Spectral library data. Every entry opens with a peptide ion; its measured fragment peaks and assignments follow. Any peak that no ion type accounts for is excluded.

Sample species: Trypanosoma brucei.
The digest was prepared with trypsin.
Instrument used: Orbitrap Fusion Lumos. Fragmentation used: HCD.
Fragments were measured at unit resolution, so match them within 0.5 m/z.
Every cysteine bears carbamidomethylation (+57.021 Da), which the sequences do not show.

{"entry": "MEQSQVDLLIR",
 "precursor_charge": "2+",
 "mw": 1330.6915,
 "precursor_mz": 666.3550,
 "ms2": [[175.2,44,"y1"],[233.2,50,"a2"],[243.2,7,"b2-18"],[244.1,8,"b2-17"],[261.1,37,"b2"],[288.2,21,"y2"],[389.2,15,"b3"],[401.3,26,"y3"],[402.2,7,"y3 13C"],[476.2,7,"b4"],[514.4,62,"y4"],[515.4,16,"y4 13C"],[629.4,60,"y5"],[630.4,28,"y5 13C"],[728.5,56,"y6"],[729.5,22,"y6 13C"],[839.6,12,"y7-17"],[856.6,39,"y7"],[857.6,19,"y7 13C"],[926.6,8,"y8-17"],[943.6,100,"y8"],[944.6,51,"y8 13C"],[1053.7,8,"y9-18"],[1071.7,41,"y9"],[1072.7,26,"y9 13C"],[1182.7,7,"y10-18"],[1200.7,12,"y10"],[1201.7,9,"y10 13C"]]}
Estimated confidence: almost certain, 99%

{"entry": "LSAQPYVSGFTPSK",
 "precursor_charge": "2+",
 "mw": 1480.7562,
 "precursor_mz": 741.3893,
 "ms2": [[129.1,36,"y1-18"],[136.1,59,"imm(Y)"],[147.1,22,"y1"],[173.1,25,"a2"],[183.1,29,"b2-18"],[201.2,44,"b2"],[234.2,12,"y2"],[254.2,35,"b3-18"],[272.2,21,"b3"],[313.2,15,"y3-18"],[331.2,49,"y3"],[400.3,16,"b4"],[414.3,14,"y4-18"],[432.2,28,"y4"],[636.4,17,"y6"],[660.4,12,"b6"],[705.4,15,"y7-18"],[723.4,75,"y7"],[724.4,27,"y7 13C"],[732.6,15,"precursor-18(2+)"],[822.5,51,"y8"],[823.3,14,"y8 13C"],[985.5,13,"y9"],[1082.6,100,"y10"],[1083.6,47,"y10 13C"]]}
Estimated confidence: almost certain, 99%